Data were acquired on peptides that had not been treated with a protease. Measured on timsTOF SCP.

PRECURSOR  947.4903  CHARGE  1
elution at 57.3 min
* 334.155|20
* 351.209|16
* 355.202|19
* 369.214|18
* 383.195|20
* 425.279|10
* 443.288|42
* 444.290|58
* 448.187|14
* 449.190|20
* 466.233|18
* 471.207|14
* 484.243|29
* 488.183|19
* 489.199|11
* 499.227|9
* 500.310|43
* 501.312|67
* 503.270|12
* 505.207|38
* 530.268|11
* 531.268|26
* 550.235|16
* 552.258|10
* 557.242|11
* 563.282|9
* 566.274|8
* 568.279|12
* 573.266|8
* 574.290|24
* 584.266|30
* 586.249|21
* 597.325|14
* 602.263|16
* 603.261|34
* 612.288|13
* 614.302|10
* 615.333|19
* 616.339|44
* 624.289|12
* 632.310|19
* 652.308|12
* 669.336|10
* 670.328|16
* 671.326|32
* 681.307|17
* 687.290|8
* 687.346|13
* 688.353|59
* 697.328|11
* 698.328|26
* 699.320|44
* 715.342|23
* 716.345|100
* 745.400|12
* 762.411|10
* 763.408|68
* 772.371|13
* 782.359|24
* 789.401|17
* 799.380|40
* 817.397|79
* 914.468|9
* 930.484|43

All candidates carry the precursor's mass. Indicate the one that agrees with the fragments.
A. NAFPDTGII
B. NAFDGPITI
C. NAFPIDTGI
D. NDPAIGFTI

Select B (NAFDGPITI).

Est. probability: 99%
Peaks accounted for: 369.21 [GPIT internal], 383.20 [DGPI internal], 425.28 [y4-H2O], 443.29 [y4], 448.19 [b4], 488.18 [b5-NH3], 500.31 [y5], 505.21 [b5], 597.33 [y6-H2O], 602.26 [b6], 615.33 [y6], 687.35 [a7], 697.33 [b7-H2O], 698.33 [b7-NH3], 715.34 [b7], 762.41 [y7], 799.38 [b8-NH3], 930.48 [precursor-NH3]